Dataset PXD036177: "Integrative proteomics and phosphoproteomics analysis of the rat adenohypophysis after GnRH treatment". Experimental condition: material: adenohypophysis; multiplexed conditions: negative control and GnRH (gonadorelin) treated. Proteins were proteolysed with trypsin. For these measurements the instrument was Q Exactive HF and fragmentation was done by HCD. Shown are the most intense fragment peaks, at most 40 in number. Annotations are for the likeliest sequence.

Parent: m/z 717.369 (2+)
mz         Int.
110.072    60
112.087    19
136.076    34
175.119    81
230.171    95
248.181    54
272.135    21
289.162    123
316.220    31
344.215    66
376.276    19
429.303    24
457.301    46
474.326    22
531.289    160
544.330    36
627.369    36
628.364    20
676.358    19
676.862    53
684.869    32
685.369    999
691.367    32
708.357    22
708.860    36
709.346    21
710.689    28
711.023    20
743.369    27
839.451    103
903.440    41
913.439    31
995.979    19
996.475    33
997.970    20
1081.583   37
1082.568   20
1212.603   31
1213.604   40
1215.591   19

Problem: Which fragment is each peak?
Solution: 175.119 y1 +R, 289.162 y2 +N, 531.289 y4 +LE, 743.369 y6 +PD, 344.215 b1 +[TMT6plex]-N, 457.301 b2 +L, 544.330 b3 +S, 691.367 b4 +M[Oxidation], 903.440 b6 +PD, 272.135 y2-NH3, 913.439 y8-CH4SO, 627.369 b4-CH4SO, 839.451 b6-CH4SO, 316.220 a1, 429.303 a2, 685.369 parent-CH4SO^2+, 708.357 parent-H2O^2+, 708.860 parent-NH3^2+, 112.087 immonium R-NH3, 230.171 tag ion

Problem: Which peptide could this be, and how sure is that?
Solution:
* [TMT6plex]-NLSM[Oxidation]PDLENR (very high)